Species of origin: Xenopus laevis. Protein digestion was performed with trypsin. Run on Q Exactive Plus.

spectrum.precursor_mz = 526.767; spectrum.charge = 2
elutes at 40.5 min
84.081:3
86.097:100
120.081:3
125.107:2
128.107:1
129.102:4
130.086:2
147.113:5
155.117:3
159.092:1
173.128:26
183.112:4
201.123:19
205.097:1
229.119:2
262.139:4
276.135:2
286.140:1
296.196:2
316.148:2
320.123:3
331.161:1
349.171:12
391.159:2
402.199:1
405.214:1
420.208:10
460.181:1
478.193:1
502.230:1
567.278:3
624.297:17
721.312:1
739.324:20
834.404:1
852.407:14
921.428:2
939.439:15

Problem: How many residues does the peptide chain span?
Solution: Number of residues: 10.

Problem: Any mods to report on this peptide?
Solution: No, none.

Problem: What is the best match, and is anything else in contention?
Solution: LSLDGFASDK
Estimated probability: 0.99

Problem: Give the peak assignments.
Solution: 147.113 -> y1 | 262.139 -> y2 | 349.171 -> y3 | 420.208 -> y4 | 567.278 -> y5 | 624.297 -> y6 | 739.324 -> y7 | 852.407 -> y8 | 939.439 -> y9 | 201.123 -> b2 | 129.102 -> y1-H2O | 130.086 -> y1-NH3 | 331.161 -> y3-H2O | 402.199 -> y4-H2O | 721.312 -> y7-H2O | 834.404 -> y8-H2O | 921.428 -> y9-H2O | 183.112 -> b2-H2O | 296.196 -> b3-H2O | 173.128 -> a2 | 205.097 -> internal-GF | 229.119 -> internal-LD | 276.135 -> internal-GFA | 286.140 -> internal-LDG | 316.148 -> internal-SLD | 320.123 -> internal-DGF | 391.159 -> internal-DGFA | 84.081 -> K-NH3 immonium | 86.097 -> L/I immonium | 120.081 -> F immonium